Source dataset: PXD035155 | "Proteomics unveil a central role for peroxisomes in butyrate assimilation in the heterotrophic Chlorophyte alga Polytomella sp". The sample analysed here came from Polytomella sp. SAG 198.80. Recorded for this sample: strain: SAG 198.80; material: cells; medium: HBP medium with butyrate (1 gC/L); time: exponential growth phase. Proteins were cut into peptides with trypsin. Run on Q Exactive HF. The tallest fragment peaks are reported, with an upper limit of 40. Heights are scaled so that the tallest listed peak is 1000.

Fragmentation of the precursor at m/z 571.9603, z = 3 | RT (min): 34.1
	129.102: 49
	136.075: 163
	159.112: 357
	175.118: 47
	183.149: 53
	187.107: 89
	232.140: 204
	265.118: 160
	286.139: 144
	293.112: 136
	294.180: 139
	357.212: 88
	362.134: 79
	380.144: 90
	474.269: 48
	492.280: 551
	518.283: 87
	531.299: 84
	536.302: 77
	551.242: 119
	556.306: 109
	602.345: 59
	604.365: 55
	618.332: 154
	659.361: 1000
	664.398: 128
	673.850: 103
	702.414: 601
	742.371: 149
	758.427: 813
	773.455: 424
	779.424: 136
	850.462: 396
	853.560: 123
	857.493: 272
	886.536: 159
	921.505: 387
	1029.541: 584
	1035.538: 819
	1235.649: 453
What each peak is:
* 294.180 = y2 +FK
* 536.302 = y4 +EI
* 664.398 = y5 +K
* 779.424 = y6 +D
* 850.462 = y7 +A
* 921.505 = y8 +A
* 1035.538 = y9 +N
* 518.283 = y9 2+
* 1235.649 = y11 +SL
* 618.332 = y11 2+
* 187.107 = b2 +SV
* 129.102 = y1-H2O
* 673.850 = y12-H2O 2+
* 159.112 = a2
* 362.134 = internal-YES-H2O
* 380.144 = internal-YES
* 136.075 = imm Y
Candidates, best first: {"SVYESLNAADKEIFK": 0.99}
Mods: none
Formula: C77H120N18O26
Precursor error: -1.8 ppm
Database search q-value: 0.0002
Measured neutral mass: 1712.859 Da